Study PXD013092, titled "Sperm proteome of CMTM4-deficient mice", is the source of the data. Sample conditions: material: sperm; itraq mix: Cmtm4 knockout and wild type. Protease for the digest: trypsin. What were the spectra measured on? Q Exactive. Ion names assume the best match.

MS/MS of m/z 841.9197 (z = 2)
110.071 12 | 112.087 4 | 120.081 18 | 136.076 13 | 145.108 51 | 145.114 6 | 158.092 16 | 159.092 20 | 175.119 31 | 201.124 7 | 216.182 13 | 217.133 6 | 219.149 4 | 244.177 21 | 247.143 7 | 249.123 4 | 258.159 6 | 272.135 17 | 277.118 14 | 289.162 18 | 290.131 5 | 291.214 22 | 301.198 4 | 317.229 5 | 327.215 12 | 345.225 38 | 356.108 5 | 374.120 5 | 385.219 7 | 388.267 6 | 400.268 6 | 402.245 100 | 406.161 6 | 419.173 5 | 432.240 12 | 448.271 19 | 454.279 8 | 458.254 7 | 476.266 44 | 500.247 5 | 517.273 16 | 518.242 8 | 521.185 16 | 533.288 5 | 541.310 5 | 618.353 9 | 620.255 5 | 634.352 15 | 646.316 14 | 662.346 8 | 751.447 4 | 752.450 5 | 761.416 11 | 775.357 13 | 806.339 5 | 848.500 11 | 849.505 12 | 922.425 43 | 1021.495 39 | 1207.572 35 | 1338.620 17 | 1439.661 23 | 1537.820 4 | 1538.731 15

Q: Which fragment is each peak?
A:
- y(1), 175.119
- y(3), 289.162
- y(4), 402.245
- y(5), 517.273
- y(6), 646.316
- y(7), 775.357
- y(8), 922.425
- y(9), 1021.495
- y(10), 1207.572
- y(11), 1338.620
- y(12), 1439.661
- b(1), 244.177
- b(2), 345.225
- b(3), 476.266
- b(4), 662.346
- b(5), 761.416
- y(1)-NH3, 158.092
- y(3)-NH3, 272.135
- y(4)-NH3, 385.219
- y(5)-NH3, 500.247
- b(2)-H2O, 327.215
- b(3)-H2O, 458.254
- a(1), 216.182
- a(2), 317.229
- a(3), 448.271
- a(4), 634.352
- internal VF-CO, 219.149
- internal VF, 247.143
- internal FE-CO, 249.123
- internal FE, 277.118
- internal EED-H2O, 356.108
- internal EED, 374.120
- internal FEE, 406.161
- internal TMW, 419.173
- internal TMWV, 518.242
- internal FEED, 521.185
- immonium R-NH3, 112.087
- immonium F, 120.081
- immonium W, 159.092
- tag ion, 145.108

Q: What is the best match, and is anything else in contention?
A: [iTRAQ4plex]-VTMWVFEEDIGGR
Assignment confidence: confident
Lower-ranked matches: none close

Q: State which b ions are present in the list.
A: b1, b2, b3, b4 and b5.

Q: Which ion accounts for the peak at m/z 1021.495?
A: The ion observed at m/z 1021.495 is y(9). It represents the last 9 residues (VFEEDIGGR), charge 1+.

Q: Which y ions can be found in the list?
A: y1, y3, y4, y5, y6, y7, y8, y9, y10, y11 and y12.